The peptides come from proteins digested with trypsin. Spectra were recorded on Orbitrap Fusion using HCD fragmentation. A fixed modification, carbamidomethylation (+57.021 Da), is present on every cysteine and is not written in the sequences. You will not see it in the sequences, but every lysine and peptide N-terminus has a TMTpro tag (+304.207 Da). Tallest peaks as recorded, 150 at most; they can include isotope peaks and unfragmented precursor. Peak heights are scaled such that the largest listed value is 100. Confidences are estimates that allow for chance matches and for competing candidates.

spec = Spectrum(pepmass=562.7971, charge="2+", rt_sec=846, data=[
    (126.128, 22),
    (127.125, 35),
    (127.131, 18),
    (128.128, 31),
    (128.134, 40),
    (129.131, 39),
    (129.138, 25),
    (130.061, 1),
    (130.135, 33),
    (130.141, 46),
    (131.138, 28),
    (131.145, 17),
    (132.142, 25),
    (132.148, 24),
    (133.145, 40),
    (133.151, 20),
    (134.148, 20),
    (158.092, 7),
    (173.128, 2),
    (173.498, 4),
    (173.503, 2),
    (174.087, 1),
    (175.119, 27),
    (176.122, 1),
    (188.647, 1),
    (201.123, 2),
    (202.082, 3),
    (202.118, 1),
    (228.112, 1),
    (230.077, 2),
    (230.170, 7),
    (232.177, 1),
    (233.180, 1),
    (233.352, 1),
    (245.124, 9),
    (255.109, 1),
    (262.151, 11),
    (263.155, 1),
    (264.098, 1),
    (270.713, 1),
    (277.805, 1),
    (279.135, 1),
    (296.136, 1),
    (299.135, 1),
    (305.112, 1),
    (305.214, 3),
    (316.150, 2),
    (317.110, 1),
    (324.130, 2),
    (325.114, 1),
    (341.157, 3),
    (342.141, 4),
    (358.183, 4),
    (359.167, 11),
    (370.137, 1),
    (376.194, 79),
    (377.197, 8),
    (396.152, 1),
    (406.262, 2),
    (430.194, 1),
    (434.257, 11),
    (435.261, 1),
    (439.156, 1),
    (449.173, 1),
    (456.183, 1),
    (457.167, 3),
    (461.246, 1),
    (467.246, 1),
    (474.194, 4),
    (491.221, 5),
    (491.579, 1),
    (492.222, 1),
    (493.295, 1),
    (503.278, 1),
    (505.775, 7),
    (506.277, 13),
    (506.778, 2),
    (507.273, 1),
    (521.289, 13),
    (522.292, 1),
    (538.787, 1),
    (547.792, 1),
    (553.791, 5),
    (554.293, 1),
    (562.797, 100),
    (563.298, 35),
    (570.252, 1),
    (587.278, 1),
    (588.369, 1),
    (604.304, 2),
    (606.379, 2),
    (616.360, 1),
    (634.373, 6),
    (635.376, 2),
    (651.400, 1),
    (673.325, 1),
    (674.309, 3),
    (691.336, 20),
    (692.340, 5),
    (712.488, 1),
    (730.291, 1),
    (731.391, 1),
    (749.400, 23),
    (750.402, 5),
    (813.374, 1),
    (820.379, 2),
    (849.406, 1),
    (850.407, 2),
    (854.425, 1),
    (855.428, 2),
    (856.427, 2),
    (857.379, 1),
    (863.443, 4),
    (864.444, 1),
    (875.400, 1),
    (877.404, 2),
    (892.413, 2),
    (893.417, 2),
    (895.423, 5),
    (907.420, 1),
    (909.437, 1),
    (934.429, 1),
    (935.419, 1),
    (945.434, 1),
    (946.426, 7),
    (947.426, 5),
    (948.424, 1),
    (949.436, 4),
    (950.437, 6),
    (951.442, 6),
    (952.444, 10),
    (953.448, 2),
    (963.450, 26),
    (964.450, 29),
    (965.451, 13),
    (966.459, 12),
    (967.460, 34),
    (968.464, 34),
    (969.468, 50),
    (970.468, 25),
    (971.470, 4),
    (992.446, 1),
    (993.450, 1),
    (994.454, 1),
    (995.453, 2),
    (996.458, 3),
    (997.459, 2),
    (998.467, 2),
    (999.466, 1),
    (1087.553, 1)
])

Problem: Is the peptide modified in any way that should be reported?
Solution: No, nothing to report.

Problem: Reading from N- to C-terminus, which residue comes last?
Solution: Arginine, i.e. R.

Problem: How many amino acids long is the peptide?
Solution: It contains 7 residues.

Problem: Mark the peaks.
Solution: 175.119 [y1] | 262.151 [y2] | 376.194 [y3] | 491.221 [y4] | 604.304 [y5] | 691.336 [y6] | 434.257 [b1] | 521.289 [b2] | 634.373 [b3] | 749.400 [b4] | 863.443 [b5] | 158.092 [y1-NH3] | 245.124 [y2-NH3] | 358.183 [y3-H2O] | 359.167 [y3-NH3] | 474.194 [y4-NH3] | 587.278 [y5-NH3] | 673.325 [y6-H2O] | 674.309 [y6-NH3] | 503.278 [b2-H2O] | 616.360 [b3-H2O] | 731.391 [b4-H2O] | 406.262 [a1] | 493.295 [a2] | 606.379 [a3] | 553.791 [p-H2O++] | 562.797 [p++] | 173.128 [internal SL-CO] | 174.087 [internal NS-CO] | 201.123 [internal SL] | 202.082 [internal NS] | 230.077 [internal DN] | 316.150 [internal SLD] | 317.110 [internal DNS] | 430.194 [internal SLDN] | 305.214 [cleaved tag] | 126.128 [tag reporter] | 127.125 [tag reporter] | 127.131 [tag reporter] | 128.128 [tag reporter] | 128.134 [tag reporter] | 129.131 [tag reporter] | 129.138 [tag reporter] | 130.135 [tag reporter] | 130.141 [tag reporter] | 131.138 [tag reporter] | 131.145 [tag reporter] | 132.142 [tag reporter] | 132.148 [tag reporter] | 133.145 [tag reporter] | 133.151 [tag reporter] | 134.148 [tag reporter] | 176.122 [y1 M+1] | 263.155 [y2 M+1] | 377.197 [y3 M+1] | 435.261 [b1 M+1] | 492.222 [y4 M+1] | 522.292 [b2 M+1] | 554.293 [p-H2O++ M+1] | 563.298 [p++ M+1] | 635.376 [b3 M+1] | 692.340 [y6 M+1] | 750.402 [b4 M+1] | 864.444 [b5 M+1]

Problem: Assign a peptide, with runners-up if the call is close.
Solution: ESLDNSR
Match probability: 0.98
Runners-up: none

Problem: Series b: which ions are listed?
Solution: b1, b2, b3, b4 and b5.

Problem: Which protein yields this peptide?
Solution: Tectonin beta-propeller repeat-containing protein 1 (Tecpr1, Q3ZBA0), residues 433 to 439.

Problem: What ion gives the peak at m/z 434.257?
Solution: The peak at m/z 434.257 is assigned to b1, which represents the first residue (E), charge 1+.

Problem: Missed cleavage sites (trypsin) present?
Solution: It has none.